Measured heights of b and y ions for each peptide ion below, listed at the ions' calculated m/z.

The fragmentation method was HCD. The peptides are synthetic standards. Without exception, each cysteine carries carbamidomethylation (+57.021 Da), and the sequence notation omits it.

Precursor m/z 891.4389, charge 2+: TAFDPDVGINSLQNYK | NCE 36
147.113	11	y1
173.092	100	b2
310.176	23	y2
320.160	10	b3
424.219	40	y3
435.187	16	b4
552.278	27	y4
568.309	3	y10++
665.362	19	y5
674.349	3	y12++
752.394	23	y6
866.437	36	y7
979.521	9	y8
1036.542	52	y9
1135.611	19	y10
1250.638	11	y11
1347.690	20	y12

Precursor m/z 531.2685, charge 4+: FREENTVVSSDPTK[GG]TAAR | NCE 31
175.119	7	y1
246.156	5	y2
304.177	2	b2
317.193	8	y3
330.693	3	y5++
338.656	2	b5++
381.217	3	y6++
389.180	24	b6++
418.241	26	y4
429.743	100	y7++
433.219	2	b3
438.714	3	b7++
487.257	17	y8++
488.248	3	b8++
530.773	40	y9++
531.764	17	b9++
562.262	10	b4
574.289	41	y10++
575.280	7	b10++
623.823	54	y11++
626.306	2	b16+++
660.379	11	y5
673.357	2	y12++
676.305	22	b5
681.320	2	b12++
761.426	10	y6
777.353	69	b6
858.479	57	y7
876.421	18	b7
973.506	9	y8
975.489	3	b8
1060.538	12	y9
1147.570	7	y10

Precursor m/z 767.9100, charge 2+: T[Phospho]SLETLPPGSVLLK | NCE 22
147.113	1	y1
260.197	1	y2
382.137	5	b3
511.180	3	b4
612.228	3	b5
633.887	2	y12++
713.456	3	y7
725.312	8	b6
810.508	100	y8
923.592	12	y9
1024.640	14	y10
1153.683	11	y11